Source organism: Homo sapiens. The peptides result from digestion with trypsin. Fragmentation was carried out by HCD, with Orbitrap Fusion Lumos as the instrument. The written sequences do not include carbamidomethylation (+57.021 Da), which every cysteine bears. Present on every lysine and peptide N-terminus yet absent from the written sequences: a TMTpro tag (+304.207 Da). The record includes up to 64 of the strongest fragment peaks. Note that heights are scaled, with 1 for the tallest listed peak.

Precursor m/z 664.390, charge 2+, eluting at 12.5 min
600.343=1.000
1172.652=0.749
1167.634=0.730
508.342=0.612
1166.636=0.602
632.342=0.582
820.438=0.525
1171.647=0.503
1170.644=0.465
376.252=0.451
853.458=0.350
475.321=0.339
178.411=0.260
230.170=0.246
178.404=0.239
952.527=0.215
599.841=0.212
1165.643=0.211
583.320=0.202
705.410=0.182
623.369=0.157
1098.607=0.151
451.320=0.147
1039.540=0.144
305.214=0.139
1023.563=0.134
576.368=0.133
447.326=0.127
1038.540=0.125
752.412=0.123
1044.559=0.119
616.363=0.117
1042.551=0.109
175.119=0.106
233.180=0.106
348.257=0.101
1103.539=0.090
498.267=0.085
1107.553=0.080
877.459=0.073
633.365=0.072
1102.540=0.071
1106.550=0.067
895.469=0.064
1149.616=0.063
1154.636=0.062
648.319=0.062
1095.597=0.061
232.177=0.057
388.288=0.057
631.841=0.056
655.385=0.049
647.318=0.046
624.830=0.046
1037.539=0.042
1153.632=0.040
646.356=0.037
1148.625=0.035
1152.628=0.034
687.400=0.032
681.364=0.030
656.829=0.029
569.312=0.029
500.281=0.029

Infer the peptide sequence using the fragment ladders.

Precursor at m/z 664.390 and 2+, hence neutral mass 1326.765 Da.

y series, C-terminal end first, starting from the mass of water plus a proton (19.018):
y1 451.320: +432.302 = K(+304.21)
y2 508.342: +57.022 = G
y3 623.369: +115.027 = D
y4 752.412: +129.043 = E
y5 853.458: +101.046 = T
y6 952.527: +99.069 = V
Step from the final y ion to the whole peptide (MH+): 375.25 = A with the terminal +304.21

b ions read from the N-terminal end; the starting point is a proton (1.007):
b1 376.252: +375.245 = A with the terminal +304.21
b2 475.321: +99.069 = V
b3 576.368: +101.047 = T
b4 705.410: +129.042 = E
b5 820.438: +115.028 = D
b6 877.459: +57.021 = G
End of the b ladder to MH+ - H2O: 432.30 = K(+304.21)

It matches AVTEDGK, which is 1326.764 Da by calculation.

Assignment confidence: very strong, 99%
Marked peaks: 508.342 = y2 | 820.438 = b5 | 376.252 = b1 | 853.458 = y5 | 475.321 = b2 | 952.527 = y6 | 705.410 = b4 | 623.369 = y3 | 451.320 = y1 | 305.214 = tag ion | 576.368 = b3 | 447.326 = a2 | 752.412 = y4 | 348.257 = a1 | 877.459 = b6 | 655.385 = precursor-H2O++ | 687.400 = b4-H2O